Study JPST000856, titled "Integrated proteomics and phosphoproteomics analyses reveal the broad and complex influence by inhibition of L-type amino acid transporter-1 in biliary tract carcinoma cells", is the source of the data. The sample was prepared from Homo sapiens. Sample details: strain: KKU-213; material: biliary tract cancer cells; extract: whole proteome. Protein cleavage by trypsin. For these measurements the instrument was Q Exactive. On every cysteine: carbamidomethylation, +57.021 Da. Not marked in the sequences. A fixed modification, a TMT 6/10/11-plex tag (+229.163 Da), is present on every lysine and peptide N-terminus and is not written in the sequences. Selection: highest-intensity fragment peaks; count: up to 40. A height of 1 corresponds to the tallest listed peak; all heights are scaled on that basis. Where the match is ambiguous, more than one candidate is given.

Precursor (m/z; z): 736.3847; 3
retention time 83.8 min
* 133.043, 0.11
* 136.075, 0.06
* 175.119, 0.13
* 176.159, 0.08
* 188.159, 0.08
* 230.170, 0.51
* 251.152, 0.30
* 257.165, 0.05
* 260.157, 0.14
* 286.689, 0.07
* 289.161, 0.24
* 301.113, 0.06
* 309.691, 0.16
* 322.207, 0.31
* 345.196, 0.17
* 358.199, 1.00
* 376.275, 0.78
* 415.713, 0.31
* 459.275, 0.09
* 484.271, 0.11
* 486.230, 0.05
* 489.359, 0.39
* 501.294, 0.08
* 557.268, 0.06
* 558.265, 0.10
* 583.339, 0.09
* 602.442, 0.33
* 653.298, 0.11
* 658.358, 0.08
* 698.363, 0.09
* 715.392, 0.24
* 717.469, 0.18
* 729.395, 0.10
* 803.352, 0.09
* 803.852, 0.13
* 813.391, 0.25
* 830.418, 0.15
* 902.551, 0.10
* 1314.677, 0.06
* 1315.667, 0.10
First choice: DRVN[Deamidated]DVCTN[Deamidated]GQDLIK
Probability: 0.98
PTMs: deamidation on N4 and deamidation on N9; Molecular formula: C86[13C]8H157N23[15N]2O33S; Mass error: +0.8 ppm; Backbone bonds with an ion: 9 of 14; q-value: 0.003; Protein match: Spectrin alpha chain, non-erythrocytic 1 (SPTAN1, Q13813); Residues: 1924-1938; Protein's organism: Homo sapiens; Precursor neutral mass: 2206.132 Da
What each peak is: y1 at 376.275, y2 at 489.359, y3 at 602.442, y4 at 717.469, y6 at 902.551, b1 at 345.196, b2 at 501.294, b2^2 at 251.152, b4 at 715.392, b4^2 at 358.199, b5 at 830.418, b5^2 at 415.713, b9^2 at 653.298, b12^2 at 803.352, b2-NH3 at 484.271, b3-NH3 at 583.339, b4-NH3 at 698.363, b5-NH3 at 813.391, internal N[Deamidated]GQ at 301.113, internal RVN[Deamidated]D at 486.230, immonium C(cam) at 133.043, tag ion at 230.170, b12^2+i at 803.852